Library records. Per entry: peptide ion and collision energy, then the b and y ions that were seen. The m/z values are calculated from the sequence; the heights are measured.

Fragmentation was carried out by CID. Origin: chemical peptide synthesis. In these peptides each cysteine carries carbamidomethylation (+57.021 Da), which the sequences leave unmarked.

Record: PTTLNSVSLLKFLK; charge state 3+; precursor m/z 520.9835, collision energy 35
147.113: 1 <y1>;
199.108: 7 <b2>;
204.136: 2 <y3^2>;
260.197: 2 <y2>;
268.184: 1 <y4^2>;
300.155: 2 <b3>;
324.726: 1 <y5^2>;
381.268: 3 <y6^2>;
407.265: 9 <y3>;
413.239: 11 <b4>;
424.784: 17 <y7^2>;
474.318: 4 <y8^2>;
517.834: 1 <y9^2>;
527.282: 2 <b5>;
535.360: 9 <y4>;
614.314: 8 <b6>;
631.398: 19 <y11^2>;
648.444: 13 <y5>;
651.377: 6 <b12^2>;
681.921: 100 <y12^2>;
713.383: 2 <b7>;
732.445: 53 <y13^2>;
761.528: 6 <y6>;
800.415: 1 <b8>;
848.560: 23 <y7>;
913.499: 2 <b9>;
947.629: 2 <y8>;
1026.583: 1 <b10>;
1034.661: 2 <y9>;
1148.704: 1 <y10>;
1154.678: 1 <b11>;
1261.788: 1 <y11>

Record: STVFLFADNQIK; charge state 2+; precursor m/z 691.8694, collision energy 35
260.197: 12 <y2>;
288.155: 6 <b3>;
388.255: 8 <y3>;
418.219: 2 <y7^2>;
435.224: 10 <b4>;
474.761: 1 <y8^2>;
502.298: 32 <y4>;
548.295: 36 <y9^2>;
548.308: 36 <b5>;
597.830: 21 <y10^2>;
617.325: 52 <y5>;
648.353: 2 <y11^2>;
688.362: 1 <y6>;
695.376: 2 <b6>;
766.413: 16 <b7>;
835.431: 100 <y7>;
881.440: 15 <b8>;
948.515: 35 <y8>;
995.483: 4 <b9>;
1095.583: 28 <y9>;
1123.542: 20 <b10>;
1194.652: 4 <y10>;
1236.626: 47 <b11>

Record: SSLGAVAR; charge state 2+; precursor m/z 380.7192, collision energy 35
175.071: 25 <b2>;
175.119: 25 <y1>;
208.634: 1 <y4^2>;
237.145: 1 <y5^2>;
246.156: 14 <y2>;
288.155: 12 <b3>;
293.687: 49 <y6^2>;
337.203: 4 <y7^2>;
345.177: 38 <b4>;
345.224: 38 <y3>;
416.214: 31 <b5>;
416.262: 31 <y4>;
473.283: 100 <y5>;
515.282: 7 <b6>;
586.320: 58 <b7>;
586.367: 58 <y6>;
673.399: 1 <y7>

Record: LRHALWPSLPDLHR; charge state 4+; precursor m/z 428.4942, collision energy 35
142.425: 1 <y3^3>;
156.593: 2 <y2^2>;
160.101: 2 <b4^3>;
175.119: 6 <y1>;
204.129: 2 <b3^2>;
213.119: 29 <y5^3>;
213.135: 29 <y3^2>;
239.648: 4 <b4^2>;
250.813: 2 <y6^3>;
259.822: 2 <b6^3>;
270.192: 3 <b2>;
292.173: 1 <b7^3>;
296.190: 13 <b5^2>;
312.175: 44 <y8^3>;
312.178: 44 <y2>;
319.174: 57 <y5^2>;
321.184: 4 <b8^3>;
374.201: 17 <y9^3>;
375.716: 28 <y6^2>;
389.230: 59 <b6^2>;
391.229: 4 <b10^3>;
407.251: 10 <b3>;
411.896: 8 <y10^3>;
419.233: 52 <y7^2>;
425.262: 1 <y3>;
429.572: 1 <b11^3>;
435.575: 2 <y11^3>;
437.756: 4 <b7^2>;
467.759: 100 <y8^2>;
478.288: 8 <b4>;
481.261: 18 <y12^3>;
481.272: 18 <b8^2>;
533.295: 4 <y13^3>;
537.814: 25 <b9^2>;
540.289: 5 <y4>;
560.799: 26 <y9^2>;
586.340: 13 <b10^2>;
591.373: 20 <b5>;
617.341: 2 <y10^2>;
637.342: 21 <y5>;
643.854: 12 <b11^2>;
700.396: 1 <b12^2>;
750.426: 1 <y6>;
777.452: 12 <b6>;
837.458: 1 <y7>;
934.510: 1 <y8>;
961.537: 1 <b8>;
1074.621: 1 <b9>

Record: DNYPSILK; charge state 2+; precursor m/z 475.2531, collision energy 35
147.113: 5 <y1>;
230.077: 42 <b2>;
260.197: 9 <y2>;
279.186: 1 <y5^2>;
360.718: 7 <y6^2>;
373.281: 1 <y3>;
393.140: 32 <b3>;
417.740: 2 <y7^2>;
460.313: 7 <y4>;
490.193: 1 <b4>;
557.366: 100 <y5>;
577.225: 1 <b5>;
690.309: 3 <b6>;
720.429: 66 <y6>;
803.393: 6 <b7>;
834.472: 1 <y7>

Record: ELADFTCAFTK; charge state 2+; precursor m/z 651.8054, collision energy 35
243.134: 7 <b2>;
248.160: 15 <y2>;
314.171: 4 <b3>;
364.176: 1 <y6^2>;
395.229: 19 <y3>;
429.198: 6 <b4>;
437.710: 4 <y7^2>;
466.266: 15 <y4>;
495.223: 3 <y8^2>;
530.742: 26 <y9^2>;
576.266: 16 <b5>;
587.284: 3 <y10^2>;
626.297: 51 <y5>;
677.314: 4 <b6>;
727.344: 100 <y6>;
837.345: 2 <b7>;
874.413: 48 <y7>;
908.382: 4 <b8>;
989.440: 36 <y8>;
1055.450: 6 <b9>;
1060.477: 38 <y9>;
1156.498: 3 <b10>;
1173.561: 1 <y10>